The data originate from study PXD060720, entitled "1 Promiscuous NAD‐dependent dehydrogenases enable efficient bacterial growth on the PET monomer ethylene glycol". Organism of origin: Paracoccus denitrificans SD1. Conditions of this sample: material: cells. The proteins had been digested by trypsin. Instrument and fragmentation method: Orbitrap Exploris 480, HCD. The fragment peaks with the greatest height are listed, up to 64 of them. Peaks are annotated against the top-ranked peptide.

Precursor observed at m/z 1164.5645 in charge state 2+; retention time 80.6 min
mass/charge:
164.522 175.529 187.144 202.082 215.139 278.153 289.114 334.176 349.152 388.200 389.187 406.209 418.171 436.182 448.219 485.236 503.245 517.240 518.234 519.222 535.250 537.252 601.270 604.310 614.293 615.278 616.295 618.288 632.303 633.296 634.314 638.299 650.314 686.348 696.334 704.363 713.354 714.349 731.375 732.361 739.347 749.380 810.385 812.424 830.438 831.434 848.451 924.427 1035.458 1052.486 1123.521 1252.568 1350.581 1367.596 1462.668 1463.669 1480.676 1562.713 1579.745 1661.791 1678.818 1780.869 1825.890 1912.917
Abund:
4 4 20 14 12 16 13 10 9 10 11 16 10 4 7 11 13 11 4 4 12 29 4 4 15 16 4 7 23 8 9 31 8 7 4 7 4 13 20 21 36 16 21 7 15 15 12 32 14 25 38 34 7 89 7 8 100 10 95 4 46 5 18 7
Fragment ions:
* 187.144 = a2
* 202.082 = SN internal
* 215.139 = b2
* 278.153 = y2
* 289.114 = SNS internal
* 334.176 = SFV internal
* 349.152 = NSF internal
* 388.200 = y3-H2O
* 389.187 = y3-NH3
* 406.209 = y3
* 436.182 = SNSF internal
* 448.219 = NSFV internal
* 485.236 = b5-H2O
* 503.245 = b5
* 537.252 = y4
* 632.303 = b6-H2O
* 638.299 = y5
* 650.314 = b6
* 731.375 = b7-H2O
* 732.361 = b7-NH3
* 739.347 = y6
* 749.380 = b7
* 810.385 = y7
* 830.438 = b8-H2O
* 848.451 = b8
* 924.427 = y8
* 1035.458 = y9-NH3
* 1052.486 = y9
* 1123.521 = y10
* 1252.568 = y11
* 1367.596 = y12
* 1462.668 = y13-H2O
* 1463.669 = y13-H2O iso1
* 1480.676 = y13
* 1562.713 = y14-NH3
* 1579.745 = y14
* 1661.791 = y15-NH3
* 1678.818 = y15
* 1825.890 = y16
* 1912.917 = y17
Sequence: TLSNSFVVLDEAQNATTMQMK
Conf.: confident
Theoretical neutral mass: 2327.1137 Da
Precursor mass error: +0.3 ppm
Matched intensity: 83%
Bond coverage: 17 of 20
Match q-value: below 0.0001
Species: Paracoccus denitrificans
Order not shown by the fragments: T1-L2, S3-N4, M20-K21